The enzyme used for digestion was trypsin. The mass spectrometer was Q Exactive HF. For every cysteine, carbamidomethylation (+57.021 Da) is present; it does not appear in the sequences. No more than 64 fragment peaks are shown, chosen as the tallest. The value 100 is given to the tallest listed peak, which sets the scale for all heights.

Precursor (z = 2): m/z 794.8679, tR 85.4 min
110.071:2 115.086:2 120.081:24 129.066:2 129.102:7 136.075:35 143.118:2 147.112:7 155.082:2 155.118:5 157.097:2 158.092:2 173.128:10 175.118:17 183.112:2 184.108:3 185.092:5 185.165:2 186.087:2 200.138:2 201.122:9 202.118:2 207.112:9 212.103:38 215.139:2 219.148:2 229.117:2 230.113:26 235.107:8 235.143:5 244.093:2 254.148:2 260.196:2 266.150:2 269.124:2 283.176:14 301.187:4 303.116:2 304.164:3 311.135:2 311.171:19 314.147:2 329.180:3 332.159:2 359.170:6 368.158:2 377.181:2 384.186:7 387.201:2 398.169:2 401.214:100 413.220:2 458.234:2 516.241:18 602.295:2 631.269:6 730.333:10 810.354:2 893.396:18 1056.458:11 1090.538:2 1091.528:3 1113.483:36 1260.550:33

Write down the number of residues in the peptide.
Residues: 14.

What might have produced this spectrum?
GATVFGYYVDDPER
Confidence: confident

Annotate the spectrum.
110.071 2 n/a
115.086 2 n/a
120.081 24 immonium F
129.066 2 b2+
129.102 7 n/a
136.075 35 immonium Y
143.118 2 n/a
147.112 7 n/a
155.082 2 n/a
155.118 5 n/a
157.097 2 n/a
158.092 2 y1-NH3+
173.128 10 internal TV-CO
175.118 17 y1+
183.112 2 internal TV-H2O
184.108 3 n/a
185.092 5 n/a
185.165 2 n/a
186.087 2 n/a
200.138 2 n/a
201.122 9 internal TV
202.118 2 a3+
207.112 9 n/a
212.103 38 b3-H2O+
215.139 2 n/a
219.148 2 n/a
229.117 2 n/a
230.113 26 b3+
235.107 8 n/a
235.143 5 n/a
244.093 2 n/a
254.148 2 n/a
260.196 2 n/a
266.150 2 n/a
269.124 2 n/a
283.176 14 n/a
301.187 4 a4+
303.116 2 n/a
304.164 3 y2+
311.135 2 n/a
311.171 19 b4-H2O+
314.147 2 n/a
329.180 3 b4+
332.159 2 n/a
359.170 6 n/a
368.158 2 internal FGY
377.181 2 n/a
384.186 7 y3-NH3+
387.201 2 n/a
398.169 2 n/a
401.214 100 y3+
413.220 2 n/a
458.234 2 b5-H2O+
516.241 18 y4+
602.295 2 n/a
631.269 6 y5+
730.333 10 y6+
810.354 2 n/a
893.396 18 y7+
1056.458 11 y8+
1090.538 2 n/a
1091.528 3 n/a
1113.483 36 y9+
1260.550 33 y10+

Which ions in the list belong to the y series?
y1, y2, y3, y4, y5, y6, y7, y8, y9 and y10.

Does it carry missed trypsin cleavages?
Zero.

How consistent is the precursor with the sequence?
Calculation gives m/z 794.8675, hence an error of +0.4 ppm.